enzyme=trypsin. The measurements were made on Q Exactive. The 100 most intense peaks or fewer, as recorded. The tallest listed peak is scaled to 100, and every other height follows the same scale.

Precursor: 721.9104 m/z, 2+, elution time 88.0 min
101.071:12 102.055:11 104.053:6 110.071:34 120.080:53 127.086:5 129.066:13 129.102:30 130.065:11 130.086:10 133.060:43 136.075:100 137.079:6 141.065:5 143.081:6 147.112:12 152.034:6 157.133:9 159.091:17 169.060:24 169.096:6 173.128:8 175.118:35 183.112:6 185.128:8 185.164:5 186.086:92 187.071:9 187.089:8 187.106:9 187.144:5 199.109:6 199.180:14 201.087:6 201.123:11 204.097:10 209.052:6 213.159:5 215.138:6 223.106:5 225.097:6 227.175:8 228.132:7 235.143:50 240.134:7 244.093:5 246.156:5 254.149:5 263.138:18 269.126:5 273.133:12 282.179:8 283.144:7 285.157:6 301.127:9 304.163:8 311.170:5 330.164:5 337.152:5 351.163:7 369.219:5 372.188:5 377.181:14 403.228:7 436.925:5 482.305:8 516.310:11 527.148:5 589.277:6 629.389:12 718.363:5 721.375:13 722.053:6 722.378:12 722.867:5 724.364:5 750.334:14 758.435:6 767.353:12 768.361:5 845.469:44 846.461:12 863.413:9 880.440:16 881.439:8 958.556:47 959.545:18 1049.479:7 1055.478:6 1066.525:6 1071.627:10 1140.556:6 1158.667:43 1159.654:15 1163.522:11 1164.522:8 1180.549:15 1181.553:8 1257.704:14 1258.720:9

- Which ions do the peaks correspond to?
  175.118 (y1 +R) | 304.163 (y2 +E) | 403.228 (y3 +V) | 516.310 (y4 +L) | 629.389 (y5 +I) | 758.435 (y6 +E) | 845.469 (y7 +S) | 958.556 (y8 +L) | 1071.627 (y9 +L) | 1158.667 (y10 +S) | 186.086 (b2 +GQ) | 285.157 (b3 +V) | 372.188 (b4 +S) | 169.060 (b2-NH3) | 330.164 (LSE internal) | 101.071 (imm. Q) | 102.055 (imm. E) | 187.089 (b2 isotope)

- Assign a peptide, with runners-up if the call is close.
  1. GQVSLLSEILVER	very strong

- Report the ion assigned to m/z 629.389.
  m/z 629.389: y5, the last 5 residues (ILVER), charge 1+.

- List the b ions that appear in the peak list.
  b2, b3 and b4.

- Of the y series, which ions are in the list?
  y1, y2, y3, y4, y5, y6, y7, y8, y9 and y10.

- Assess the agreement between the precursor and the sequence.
  Calculation gives m/z 721.9143, hence an error of -5.4 ppm.